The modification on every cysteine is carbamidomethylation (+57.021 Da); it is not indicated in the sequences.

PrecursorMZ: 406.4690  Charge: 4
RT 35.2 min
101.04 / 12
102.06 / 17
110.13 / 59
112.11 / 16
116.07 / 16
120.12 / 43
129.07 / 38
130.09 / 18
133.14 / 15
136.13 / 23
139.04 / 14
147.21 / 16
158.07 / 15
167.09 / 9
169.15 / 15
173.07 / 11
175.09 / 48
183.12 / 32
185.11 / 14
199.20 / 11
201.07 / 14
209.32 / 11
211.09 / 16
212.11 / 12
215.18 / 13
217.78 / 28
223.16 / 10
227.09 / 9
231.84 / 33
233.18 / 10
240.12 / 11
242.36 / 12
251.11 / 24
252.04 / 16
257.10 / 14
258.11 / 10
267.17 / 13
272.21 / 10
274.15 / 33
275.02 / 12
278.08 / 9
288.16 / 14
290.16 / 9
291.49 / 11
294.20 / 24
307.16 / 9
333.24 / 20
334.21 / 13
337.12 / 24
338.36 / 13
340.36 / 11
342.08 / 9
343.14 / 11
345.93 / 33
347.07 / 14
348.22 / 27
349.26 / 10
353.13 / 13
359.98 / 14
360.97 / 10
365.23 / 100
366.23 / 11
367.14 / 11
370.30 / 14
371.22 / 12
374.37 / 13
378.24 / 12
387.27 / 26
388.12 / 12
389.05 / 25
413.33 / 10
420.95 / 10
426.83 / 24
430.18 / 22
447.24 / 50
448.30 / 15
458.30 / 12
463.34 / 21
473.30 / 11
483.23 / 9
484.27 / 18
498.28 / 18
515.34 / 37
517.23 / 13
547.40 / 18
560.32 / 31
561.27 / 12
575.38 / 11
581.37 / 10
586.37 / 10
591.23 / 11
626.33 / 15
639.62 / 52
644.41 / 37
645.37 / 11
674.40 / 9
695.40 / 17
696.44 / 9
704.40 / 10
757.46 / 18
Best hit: CGQPIRLTHINTGR - 99%
PTMs: only the fixed ones
Monoisotopic mass: 1621.8471 Da
Intensity explained: 20%
Bonds covered: 7 of 13
Source protein: Stromal cell-derived factor 2 (Sdf2, Q9DCT5)
Protein positions: 88-101
Species: Mus musculus
Precursor neutral mass: 1621.847 Da
Peak annotations: H immonium (110.13), y1 (175.09), y2 (231.84), y3 (333.24), b3 (345.93), b7^2+ (413.33), y4 (447.24), y4 isotope (448.30), y5 (560.32), y5 isotope (561.27), y11^2+ (639.62)

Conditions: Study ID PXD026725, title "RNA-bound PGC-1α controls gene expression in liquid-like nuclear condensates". Species: Mus musculus. The proteins underwent trypsin digestion. Expect fragment mass errors of up to 0.5 m/z.